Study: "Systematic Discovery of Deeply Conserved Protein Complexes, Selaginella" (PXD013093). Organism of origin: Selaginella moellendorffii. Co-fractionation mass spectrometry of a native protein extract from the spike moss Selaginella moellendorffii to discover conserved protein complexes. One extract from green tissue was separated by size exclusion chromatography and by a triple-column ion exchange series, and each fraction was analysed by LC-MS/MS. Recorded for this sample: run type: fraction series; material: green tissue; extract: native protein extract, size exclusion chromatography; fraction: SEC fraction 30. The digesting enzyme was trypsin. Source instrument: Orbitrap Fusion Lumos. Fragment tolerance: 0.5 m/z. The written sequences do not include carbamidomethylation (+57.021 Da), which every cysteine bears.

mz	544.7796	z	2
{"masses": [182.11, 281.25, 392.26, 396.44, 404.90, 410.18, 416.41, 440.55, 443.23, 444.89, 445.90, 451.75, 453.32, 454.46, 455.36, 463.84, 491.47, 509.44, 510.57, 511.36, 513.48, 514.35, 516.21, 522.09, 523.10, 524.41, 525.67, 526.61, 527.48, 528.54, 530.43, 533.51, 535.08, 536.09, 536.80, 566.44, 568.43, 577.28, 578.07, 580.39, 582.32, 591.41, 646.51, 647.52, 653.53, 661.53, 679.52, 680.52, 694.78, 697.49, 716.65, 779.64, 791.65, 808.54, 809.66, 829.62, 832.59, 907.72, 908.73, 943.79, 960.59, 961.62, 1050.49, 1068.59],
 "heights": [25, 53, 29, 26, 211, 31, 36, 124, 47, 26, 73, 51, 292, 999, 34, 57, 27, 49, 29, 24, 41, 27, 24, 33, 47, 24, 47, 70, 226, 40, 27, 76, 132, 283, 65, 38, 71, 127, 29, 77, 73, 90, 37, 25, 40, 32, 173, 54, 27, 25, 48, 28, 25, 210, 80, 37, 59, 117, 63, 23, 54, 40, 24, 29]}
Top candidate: KQWHVEVY
Match probability: 99%
Close rivals: none close
Molecular formula: C52H73N13O13 | Calculated mass: 1087.5451 Da | Backbone bonds with an ion: 7 of 7 | Observed mass: 1087.545 Da | Residues the ladder does not order: none
Assigned peaks:
- 454.46: b7²⁺
- 536.09: p-H2O²⁺
- 404.90: b6²⁺
- 808.54: b6
- 679.52: b5
- 907.72: b7
- 809.66: b6 isotope
- 580.39: b4
- 908.73: b7 isotope
- 832.59: y6
- 960.59: y7
- 680.52: b5 isotope
- 281.25: y2
- 509.44: y4
- 961.62: y7 isotope
- 646.51: y5
- 661.53: b5-H2O
- 392.26: y3-H2O
- 182.11: y1